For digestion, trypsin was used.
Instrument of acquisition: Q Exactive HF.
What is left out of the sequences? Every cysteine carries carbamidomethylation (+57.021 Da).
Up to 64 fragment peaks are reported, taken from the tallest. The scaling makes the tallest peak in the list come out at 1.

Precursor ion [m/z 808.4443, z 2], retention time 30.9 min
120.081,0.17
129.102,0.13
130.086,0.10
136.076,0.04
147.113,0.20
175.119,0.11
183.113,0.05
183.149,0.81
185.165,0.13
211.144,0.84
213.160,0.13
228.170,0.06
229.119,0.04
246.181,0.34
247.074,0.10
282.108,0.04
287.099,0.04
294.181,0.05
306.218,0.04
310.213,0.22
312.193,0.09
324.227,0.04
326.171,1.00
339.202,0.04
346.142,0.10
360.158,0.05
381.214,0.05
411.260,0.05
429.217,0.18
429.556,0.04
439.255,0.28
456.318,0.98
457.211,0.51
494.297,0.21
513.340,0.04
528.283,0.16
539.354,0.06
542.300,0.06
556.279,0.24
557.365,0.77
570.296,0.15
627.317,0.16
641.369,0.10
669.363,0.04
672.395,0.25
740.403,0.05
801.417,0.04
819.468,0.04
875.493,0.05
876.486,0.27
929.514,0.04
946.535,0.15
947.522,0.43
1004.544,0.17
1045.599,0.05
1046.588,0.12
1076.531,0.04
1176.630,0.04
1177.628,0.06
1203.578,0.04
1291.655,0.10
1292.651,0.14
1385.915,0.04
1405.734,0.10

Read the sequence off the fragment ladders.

Precursor: m/z 808.4443; charge: 2+; neutral mass: 1614.874 Da.

y series, read from the C-terminus, beginning at water plus a proton (19.018):
y1 147.113: +128.095 = K
y2 246.181: +99.068 = V
y4 456.318: +210.137 = a gap that fits L/I + P (order open)
y5 557.365: +101.047 = T
y6 672.395: +115.030 = a mass that would fit D
y7 819.468: +147.073 = F
y8 876.486: +57.018 = G
y9 947.522: +71.036 = A
y10 1046.588: +99.066 = V
y11 1177.628: +131.040 = M
y12 1292.651: +115.023 = D
y13 1405.734: +113.083 = L/I
Gap from the last y ion to MH+: 210.15 = a gap that fits L/I + P (order open)

Series: b; read from: N-terminus; start: a proton (1.007):
b2 211.144: +210.137 = a gap that fits L/I + P (order open)
b3 324.227: +113.083 = L/I
b4 439.255: +115.028 = D
b5 570.296: +131.041 = M
b6 669.363: +99.067 = V
b7 740.403: +71.040 = A

Partial sequence: {210.137}LDMVAGF{115.030}T{210.137}VK. Read L as L or I.

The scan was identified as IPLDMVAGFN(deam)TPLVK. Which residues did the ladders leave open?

IP weighs 210.137, for the gap of 210.137.
N(deam) weighs 115.027, for the gap of 115.030.
PL weighs 210.137, for the gap of 210.137.
Total: 1614.869 Da calculated, 1614.874 Da from the precursor.

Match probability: 0.99
Peak annotations:
mz,ion
120.08,imm(F)
129.10,y1-18
130.09,y1-17
147.11,y1
183.15,a2
185.17,int(LV-28)
211.14,b2
213.16,int(LV)
228.17,y2-18
229.12,int(LD)
246.18,y2
247.07,int(DM)
294.18,int(TPL-18)
306.22,b3-18
310.21,int(PLV)
312.19,int(TPL)
324.23,b3
326.17,int(PLD)
346.14,int(DMV)
360.16,int(LDM)
411.26,a4
439.26,b4
456.32,y4
457.21,int(PLDM)
539.35,y5-18
542.30,a5
556.28,int(PLDMV)
557.37,y5
570.30,b5
627.32,int(PLDMVA)
641.37,a6
669.36,b6
672.40,y6
740.40,b7
819.47,y7
876.49,y8
929.51,y9-18
947.52,y9
1046.59,y10
1177.63,y11
1292.65,y12
1405.73,y13